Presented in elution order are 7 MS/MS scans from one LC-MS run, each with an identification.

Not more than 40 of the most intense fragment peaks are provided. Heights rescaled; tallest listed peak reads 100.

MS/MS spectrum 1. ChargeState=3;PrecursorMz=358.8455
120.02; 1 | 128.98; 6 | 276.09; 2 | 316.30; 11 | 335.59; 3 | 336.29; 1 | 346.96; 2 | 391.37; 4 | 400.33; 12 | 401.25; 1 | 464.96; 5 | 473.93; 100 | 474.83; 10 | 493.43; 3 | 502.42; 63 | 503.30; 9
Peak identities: 128.98 b2, 276.09 b3, 316.30 y8+++, 391.37 y7-H2O++, 400.33 y7++, 473.93 y8++, 493.43 y9-H2O++, 502.42 y9++
Likeliest peptide: AGFETTHSPK (99%)
Mods: none | Calculated mass: 1073.5142 Da | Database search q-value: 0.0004 | Residues whose order the peaks leave open: E4-K10

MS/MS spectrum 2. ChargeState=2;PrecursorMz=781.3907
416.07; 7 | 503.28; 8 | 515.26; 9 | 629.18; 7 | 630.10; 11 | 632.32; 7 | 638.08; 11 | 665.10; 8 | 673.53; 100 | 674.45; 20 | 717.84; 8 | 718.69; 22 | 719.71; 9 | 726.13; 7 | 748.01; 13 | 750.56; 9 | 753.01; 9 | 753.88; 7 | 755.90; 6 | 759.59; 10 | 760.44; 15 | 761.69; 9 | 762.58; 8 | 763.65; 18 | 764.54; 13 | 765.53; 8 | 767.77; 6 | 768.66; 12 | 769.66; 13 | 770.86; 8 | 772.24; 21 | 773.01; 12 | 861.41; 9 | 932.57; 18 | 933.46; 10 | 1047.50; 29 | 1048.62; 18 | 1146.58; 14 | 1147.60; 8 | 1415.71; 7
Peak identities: 416.07 b4, 503.28 y4, 515.26 b5, 632.32 y5, 638.08 y11++, 673.53 y12++, 760.44 y6, 772.24 prec-H2O++, 861.41 y7, 932.57 y8, 933.46 y8 isotope, 1047.50 y9, 1048.62 y9 isotope, 1146.58 y10, 1147.60 y10 isotope, 1415.71 b13
Likeliest peptide: TDAQVDATKENLEK (99%)
Mods: none | Calculated mass: 1560.7631 Da | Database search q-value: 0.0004 | Residues whose order the peaks leave open: T1-D2, N11-E13

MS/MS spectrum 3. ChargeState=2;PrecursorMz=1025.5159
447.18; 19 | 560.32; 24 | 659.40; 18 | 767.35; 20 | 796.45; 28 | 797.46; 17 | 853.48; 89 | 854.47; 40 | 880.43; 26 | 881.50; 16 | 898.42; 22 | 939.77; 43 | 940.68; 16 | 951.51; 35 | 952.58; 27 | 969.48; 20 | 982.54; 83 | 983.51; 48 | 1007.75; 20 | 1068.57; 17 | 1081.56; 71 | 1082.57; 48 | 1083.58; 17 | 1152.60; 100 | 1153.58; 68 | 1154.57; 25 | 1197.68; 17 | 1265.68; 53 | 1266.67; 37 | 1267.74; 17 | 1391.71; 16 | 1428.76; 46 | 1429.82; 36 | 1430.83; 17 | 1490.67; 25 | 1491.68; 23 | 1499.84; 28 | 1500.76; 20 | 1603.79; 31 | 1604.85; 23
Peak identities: 447.18 y4, 560.32 y5, 659.40 y6, 767.35 b7-H2O, 796.45 y7, 797.46 y7 isotope, 853.48 y8, 854.47 y8 isotope, 880.43 b8-H2O, 898.42 b8, 939.77 y17++, 951.51 b9-H2O, 952.58 b9-H2O isotope, 969.48 b9, 982.54 y9, 983.51 y9 isotope, 1068.57 b10, 1081.56 y10, 1082.57 y10 isotope, 1152.60 y11, 1153.58 y11 isotope, 1197.68 b11, 1265.68 y12, 1266.67 y12 isotope, 1391.71 b13, 1428.76 y13, 1429.82 y13 isotope, 1490.67 b14, 1491.68 b14 isotope, 1499.84 y14, 1500.76 y14 isotope, 1603.79 b15, 1604.85 b15 isotope
Likeliest peptide: TASQYAYLAVEGHVLNADK (99%)
Mods: none | Calculated mass: 2049.0167 Da | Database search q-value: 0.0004 | Residues whose order the peaks leave open: T1-A2, S3-Y5, N16-K19

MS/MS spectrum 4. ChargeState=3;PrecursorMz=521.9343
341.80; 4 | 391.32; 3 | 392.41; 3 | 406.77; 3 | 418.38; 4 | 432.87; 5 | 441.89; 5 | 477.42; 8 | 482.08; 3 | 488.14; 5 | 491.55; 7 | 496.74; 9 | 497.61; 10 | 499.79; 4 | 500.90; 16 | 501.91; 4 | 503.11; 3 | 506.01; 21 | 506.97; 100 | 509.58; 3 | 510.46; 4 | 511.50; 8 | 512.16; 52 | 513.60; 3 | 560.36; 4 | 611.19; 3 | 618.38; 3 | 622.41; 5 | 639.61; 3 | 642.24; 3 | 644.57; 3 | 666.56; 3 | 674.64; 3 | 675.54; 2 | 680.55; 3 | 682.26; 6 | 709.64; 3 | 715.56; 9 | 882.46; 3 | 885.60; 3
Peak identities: 391.32 y6++, 611.19 y4
Likeliest peptide: KYNYITVADWYK (90%)
Mods: none | Calculated mass: 1562.7769 Da | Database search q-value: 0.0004 | Residues whose order the peaks leave open: K1-T6, V7-A8, D9-K12

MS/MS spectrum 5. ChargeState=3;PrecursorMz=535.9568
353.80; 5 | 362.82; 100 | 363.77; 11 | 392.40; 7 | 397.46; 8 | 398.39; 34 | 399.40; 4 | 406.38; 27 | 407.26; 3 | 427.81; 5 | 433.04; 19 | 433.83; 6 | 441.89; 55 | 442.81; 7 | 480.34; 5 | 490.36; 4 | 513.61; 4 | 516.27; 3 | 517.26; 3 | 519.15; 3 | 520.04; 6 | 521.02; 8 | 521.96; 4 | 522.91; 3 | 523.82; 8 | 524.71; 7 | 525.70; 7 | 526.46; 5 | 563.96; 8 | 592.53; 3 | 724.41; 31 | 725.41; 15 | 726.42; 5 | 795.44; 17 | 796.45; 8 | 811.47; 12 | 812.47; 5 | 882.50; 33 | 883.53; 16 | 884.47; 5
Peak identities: 362.82 y6++, 398.39 y7++, 406.38 b7++, 433.04 b8-H2O++, 441.89 b8++, 480.34 y4, 490.36 b9++, 563.96 b10++, 592.53 b11++, 724.41 y6, 725.41 y6 isotope, 795.44 y7, 796.45 y7 isotope, 811.47 b7, 812.47 b7 isotope, 882.50 b8, 883.53 b8 isotope
Likeliest peptide: FIHVNTVAPFGTFR (90%)
Mods: none | Calculated mass: 1604.8463 Da | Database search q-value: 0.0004 | Residues whose order the peaks leave open: F1-V7, T12-R14

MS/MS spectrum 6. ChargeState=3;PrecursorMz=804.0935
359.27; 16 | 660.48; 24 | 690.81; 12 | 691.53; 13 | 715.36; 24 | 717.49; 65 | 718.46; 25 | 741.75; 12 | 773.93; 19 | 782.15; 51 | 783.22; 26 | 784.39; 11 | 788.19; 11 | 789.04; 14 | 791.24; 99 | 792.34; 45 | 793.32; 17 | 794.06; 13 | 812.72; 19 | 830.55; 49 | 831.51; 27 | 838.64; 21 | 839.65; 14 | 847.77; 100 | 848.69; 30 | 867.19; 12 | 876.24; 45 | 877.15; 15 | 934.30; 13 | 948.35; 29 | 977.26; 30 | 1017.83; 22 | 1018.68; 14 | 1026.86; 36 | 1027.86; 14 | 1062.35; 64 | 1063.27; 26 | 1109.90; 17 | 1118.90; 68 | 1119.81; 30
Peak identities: 359.27 y3, 660.48 y6, 690.81 b15++, 717.49 y7, 718.46 y7 isotope, 741.75 b16++, 782.15 b17-H2O++, 791.24 b17++, 830.55 y8, 831.51 y8 isotope, 838.64 b9 or b18-H2O++, 847.77 b18++, 867.19 b19-H2O++, 876.24 b19++, 977.26 b21++, 1017.83 b22-H2O++, 1026.86 b22++, 1062.35 b23++, 1109.90 b24-H2O++, 1118.90 b24++
Likeliest peptide: THTLAAGDAGALSDVTVIGDSVALR (90%)
Mods: none | Calculated mass: 2409.2500 Da | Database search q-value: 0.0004 | Residues whose order the peaks leave open: T1-V15, D20-S21

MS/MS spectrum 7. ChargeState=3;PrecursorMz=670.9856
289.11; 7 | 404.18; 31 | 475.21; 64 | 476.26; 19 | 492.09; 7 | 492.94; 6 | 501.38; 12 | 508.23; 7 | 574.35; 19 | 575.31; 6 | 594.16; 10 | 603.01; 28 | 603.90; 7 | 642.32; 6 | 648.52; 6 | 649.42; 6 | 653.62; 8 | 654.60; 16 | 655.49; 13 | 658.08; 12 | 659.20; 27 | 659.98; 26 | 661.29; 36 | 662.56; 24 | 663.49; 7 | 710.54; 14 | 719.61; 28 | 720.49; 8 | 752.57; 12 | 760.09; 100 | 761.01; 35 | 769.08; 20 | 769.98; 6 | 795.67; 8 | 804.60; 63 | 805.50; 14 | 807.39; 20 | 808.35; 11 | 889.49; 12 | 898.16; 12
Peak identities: 289.11 y2, 404.18 y3, 475.21 y4, 476.26 y4 isotope, 508.23 b5, 574.35 y5, 575.31 y5 isotope, 603.01 y11++, 659.20 y12++, 661.29 y6, 710.54 b13-H2O++, 719.61 b13++, 752.57 y13++, 760.09 b14-H2O++, 769.08 b14++, 804.60 b15++, 807.39 b7, 808.35 b7 isotope, 889.49 y8, 898.16 y16++
Likeliest peptide: TDSGFWISVEDLSVADNR (99%)
Mods: none | Calculated mass: 2009.9330 Da | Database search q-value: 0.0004 | Residues whose order the peaks leave open: T1-D2, S3-F5, S8-E10, D11-L12, N17-R18

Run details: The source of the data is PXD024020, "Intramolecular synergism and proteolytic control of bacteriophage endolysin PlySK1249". Species listed for the study: Streptococcus agalactiae FSL S3-026 and Streptococcus dysgalactiae subsp. equisimilis SK1249. The study examines how the multidomain architecture of the Streptococcus dysgalactiae phage endolysin PlySK1249 (amidase, LysM binding and CHAP endopeptidase domains) contributes to lysis and how host cell wall proteases cleave it. LC-MS/MS was used for three purposes: peptidoglycan digests from the full enzyme and truncated constructs, gel bands of proteolysed endolysin, and size-exclusion fractions of a cell wall protein extract, to identify the proteases. enzyme=trypsin. Fragment m/z values are accurate only to about 0.5.